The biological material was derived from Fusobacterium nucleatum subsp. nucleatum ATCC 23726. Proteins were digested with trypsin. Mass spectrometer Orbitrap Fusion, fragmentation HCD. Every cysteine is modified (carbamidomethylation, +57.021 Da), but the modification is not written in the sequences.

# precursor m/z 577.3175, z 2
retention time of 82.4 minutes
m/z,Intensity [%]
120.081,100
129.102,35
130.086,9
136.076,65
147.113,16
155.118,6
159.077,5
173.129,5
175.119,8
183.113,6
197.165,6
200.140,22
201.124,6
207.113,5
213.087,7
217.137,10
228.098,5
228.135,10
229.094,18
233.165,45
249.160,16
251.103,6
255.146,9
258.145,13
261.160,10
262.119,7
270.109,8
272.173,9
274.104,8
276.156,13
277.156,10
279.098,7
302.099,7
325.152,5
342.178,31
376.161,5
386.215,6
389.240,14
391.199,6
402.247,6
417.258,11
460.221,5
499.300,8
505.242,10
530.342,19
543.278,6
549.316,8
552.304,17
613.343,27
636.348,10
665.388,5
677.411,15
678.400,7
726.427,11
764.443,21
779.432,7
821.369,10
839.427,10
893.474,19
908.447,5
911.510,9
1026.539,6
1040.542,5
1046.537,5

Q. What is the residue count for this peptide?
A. Peptide length = 9 residues.

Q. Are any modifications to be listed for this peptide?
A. No, none.

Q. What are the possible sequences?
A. LFNNLYIEK
Confidence in the match: 99%

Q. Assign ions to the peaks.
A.
| m/z | ion |
|---|---|
| 120.08 | imm F |
| 129.10 | y1-H2O |
| 130.09 | y1-NH3 |
| 136.08 | imm Y |
| 147.11 | y1 |
| 200.14 | int. NL-CO |
| 228.14 | int. NL |
| 229.09 | int. NN |
| 233.17 | a2 |
| 249.16 | int. LY-CO |
| 258.15 | y2-H2O |
| 261.16 | b2 |
| 262.12 | int. FN |
| 276.16 | y2 |
| 277.16 | int. LY |
| 342.18 | int. NNL |
| 376.16 | int. FNN |
| 389.24 | y3 |
| 391.20 | int. NLY |
| 505.24 | int. NNLY |
| 552.30 | y4 |
| 665.39 | y5 |
| 779.43 | y6 |
| 893.47 | y7 |
| 1040.54 | y8 |
Likely interfering peptide: KIGEDYDFSFLNRK (3+, m/z 577.96): y3 417.26, y4 530.34, b5 543.28, y5 677.41, y6 764.44, b7 821.37, y7 911.51, y8 1026.54